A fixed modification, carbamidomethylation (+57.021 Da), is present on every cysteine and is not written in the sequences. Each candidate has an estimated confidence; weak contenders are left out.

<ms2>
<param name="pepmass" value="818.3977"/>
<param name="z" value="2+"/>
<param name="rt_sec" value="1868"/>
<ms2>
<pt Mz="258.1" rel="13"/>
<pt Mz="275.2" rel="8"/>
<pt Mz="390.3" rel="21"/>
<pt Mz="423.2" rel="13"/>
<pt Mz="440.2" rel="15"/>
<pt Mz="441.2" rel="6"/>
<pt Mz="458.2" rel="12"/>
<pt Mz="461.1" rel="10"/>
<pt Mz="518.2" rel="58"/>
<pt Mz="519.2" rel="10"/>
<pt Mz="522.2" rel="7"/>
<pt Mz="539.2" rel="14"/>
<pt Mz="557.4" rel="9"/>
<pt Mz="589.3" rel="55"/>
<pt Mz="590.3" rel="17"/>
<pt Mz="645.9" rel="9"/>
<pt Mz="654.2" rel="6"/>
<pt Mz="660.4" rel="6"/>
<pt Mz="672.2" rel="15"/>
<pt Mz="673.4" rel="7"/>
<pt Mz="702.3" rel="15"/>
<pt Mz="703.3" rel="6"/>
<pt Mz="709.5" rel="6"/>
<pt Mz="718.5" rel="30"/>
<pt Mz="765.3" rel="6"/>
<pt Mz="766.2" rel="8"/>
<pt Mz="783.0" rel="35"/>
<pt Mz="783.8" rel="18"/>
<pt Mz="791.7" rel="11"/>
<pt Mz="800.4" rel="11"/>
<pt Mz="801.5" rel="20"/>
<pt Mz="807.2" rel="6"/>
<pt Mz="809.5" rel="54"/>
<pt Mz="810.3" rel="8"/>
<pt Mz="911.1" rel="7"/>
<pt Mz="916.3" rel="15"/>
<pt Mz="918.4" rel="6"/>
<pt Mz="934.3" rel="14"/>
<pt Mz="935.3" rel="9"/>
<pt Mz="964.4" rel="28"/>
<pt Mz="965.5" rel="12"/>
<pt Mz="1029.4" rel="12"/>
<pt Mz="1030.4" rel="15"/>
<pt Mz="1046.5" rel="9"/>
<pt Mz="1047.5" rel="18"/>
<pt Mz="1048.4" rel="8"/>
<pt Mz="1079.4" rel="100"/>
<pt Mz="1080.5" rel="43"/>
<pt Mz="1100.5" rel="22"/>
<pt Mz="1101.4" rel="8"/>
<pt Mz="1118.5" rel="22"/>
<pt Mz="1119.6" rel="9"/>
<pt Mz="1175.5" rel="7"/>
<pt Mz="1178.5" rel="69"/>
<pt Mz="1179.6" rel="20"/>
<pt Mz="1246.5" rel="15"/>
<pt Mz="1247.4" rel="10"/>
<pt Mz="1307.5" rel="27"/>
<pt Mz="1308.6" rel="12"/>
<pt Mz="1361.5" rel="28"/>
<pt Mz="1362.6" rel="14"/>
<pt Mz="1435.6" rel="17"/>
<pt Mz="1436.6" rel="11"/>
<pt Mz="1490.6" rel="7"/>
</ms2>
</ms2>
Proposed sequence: SIGAEVDFDIAGADQK [secure]
Calculated monoisotopic mass: 1634.7788 Da | Backbone bonds with an ion: 12 of 15 | Precursor neutral mass: 1634.781 Da
Fragment ions:
| m/z | ion |
|---|---|
| 258.1 | b3 |
| 275.2 | y2 |
| 390.3 | y3 |
| 440.2 | b5-H2O |
| 441.2 | b5-H2O+i |
| 458.2 | b5 |
| 461.1 | y4 |
| 518.2 | y5 |
| 519.2 | y5+i |
| 539.2 | b6-H2O |
| 557.4 | b6 |
| 589.3 | y6 |
| 590.3 | y6+i |
| 672.2 | b7 |
| 673.4 | b7+i |
| 702.3 | y7 |
| 703.3 | y7+i |
| 709.5 | y14-H2O²⁺ |
| 718.5 | y14²⁺ |
| 800.4 | y8-NH3 |
| 809.5 | p-H2O²⁺ |
| 916.3 | b9-H2O |
| 934.3 | b9 |
| 935.3 | b9+i |
| 964.4 | y9 |
| 965.5 | y9+i |
| 1029.4 | b10-H2O |
| 1047.5 | b10 |
| 1048.4 | b10+i |
| 1079.4 | y10 |
| 1080.5 | y10+i |
| 1100.5 | b11-H2O |
| 1101.4 | b11-H2O+i |
| 1118.5 | b11 |
| 1119.6 | b11+i |
| 1175.5 | b12 |
| 1178.5 | y11 |
| 1179.6 | y11+i |
| 1246.5 | b13 |
| 1247.4 | b13+i |
| 1307.5 | y12 |
| 1308.6 | y12+i |
| 1361.5 | b14 |
| 1362.6 | b14+i |
| 1435.6 | y14 |
| 1436.6 | y14+i |

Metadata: Sample origin: Eubacterium limosum. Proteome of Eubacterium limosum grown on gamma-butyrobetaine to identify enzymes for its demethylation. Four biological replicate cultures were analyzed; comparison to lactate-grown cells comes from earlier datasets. Experimental condition: strain: ATCC 8486; genome: CP019962.1; material: cells; treatment: gamma-butyrobetaine as growth substrate; dose: 50 mM; medium: defined anaerobic low salt medium. Proteins were subjected to digestion with trypsin. Analysis was carried out on Orbitrap Fusion. Low-resolution MS/MS; allow 0.5 m/z on fragment masses.